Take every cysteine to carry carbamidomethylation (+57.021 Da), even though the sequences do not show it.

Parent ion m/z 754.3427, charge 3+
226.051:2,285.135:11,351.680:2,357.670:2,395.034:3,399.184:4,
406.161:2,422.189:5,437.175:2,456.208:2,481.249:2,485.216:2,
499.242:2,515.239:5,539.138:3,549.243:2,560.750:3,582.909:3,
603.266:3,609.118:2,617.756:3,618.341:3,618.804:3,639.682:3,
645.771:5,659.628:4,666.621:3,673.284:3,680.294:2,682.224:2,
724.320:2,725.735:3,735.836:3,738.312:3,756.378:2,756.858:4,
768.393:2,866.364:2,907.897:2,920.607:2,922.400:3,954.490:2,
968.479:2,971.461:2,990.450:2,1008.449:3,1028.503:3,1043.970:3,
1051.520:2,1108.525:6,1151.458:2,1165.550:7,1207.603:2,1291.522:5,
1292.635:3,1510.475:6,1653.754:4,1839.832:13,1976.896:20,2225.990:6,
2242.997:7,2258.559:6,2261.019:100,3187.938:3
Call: HFHWGSTNEHGSEHTVDGVK - 90%
Elemental formula: C98H137N31O32
Backbone bonds with an ion: 8 of 19
Protein match: Carbonic anhydrase 1 (CA1, P00915)
Position in protein: 95-114
Taxon: Homo sapiens
Neutral mass: 2260.006 Da
Order not fixed by the main ion series: H1-F2, G5-E9, S12-H14, T15-V16, D17-K20
Fragment ions:
226.051:2 "?",285.135:11 "b2",351.680:2 "?",357.670:2 "?",395.034:3 "?",399.184:4 "?",
406.161:2 "?",422.189:5 "b3",437.175:2 "?",456.208:2 "?",481.249:2 "?",485.216:2 "?",
499.242:2 "?",515.239:5 "?",539.138:3 "?",549.243:2 "?",560.750:3 "?",582.909:3 "?",
603.266:3 "?",609.118:2 "?",617.756:3 "?",618.341:3 "y6",618.804:3 "?",639.682:3 "?",
645.771:5 "b11(2+)",659.628:4 "y18(3+)",666.621:3 "?",673.284:3 "?",680.294:2 "b12-H2O(2+)",682.224:2 "?",
724.320:2 "?",725.735:3 "?",735.836:3 "?",738.312:3 "?",756.378:2 "?",756.858:4 "?",
768.393:2 "?",866.364:2 "?",907.897:2 "?",920.607:2 "?",922.400:3 "b16(2+)",954.490:2 "?",
968.479:2 "?",971.461:2 "y9",990.450:2 "?",1008.449:3 "?",1028.503:3 "y10",1043.970:3 "?",
1051.520:2 "?",1108.525:6 "?",1151.458:2 "?",1165.550:7 "y11",1207.603:2 "?",1291.522:5 "?",
1292.635:3 "?",1510.475:6 "?",1653.754:4 "y16",1839.832:13 "y17",1976.896:20 "y18",2225.990:6 "?",
2242.997:7 "?",2258.559:6 "?",2261.019:100 "precursor",3187.938:3 "?"

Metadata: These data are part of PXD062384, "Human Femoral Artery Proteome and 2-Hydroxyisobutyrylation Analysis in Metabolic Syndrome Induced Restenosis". The sample is from Homo sapiens. The digestion used trypsin. The instrument in this experiment was timsTOF Pro. These are deconvoluted peaks, so an ion of higher charge, the precursor included, can appear at its 1+ m/z.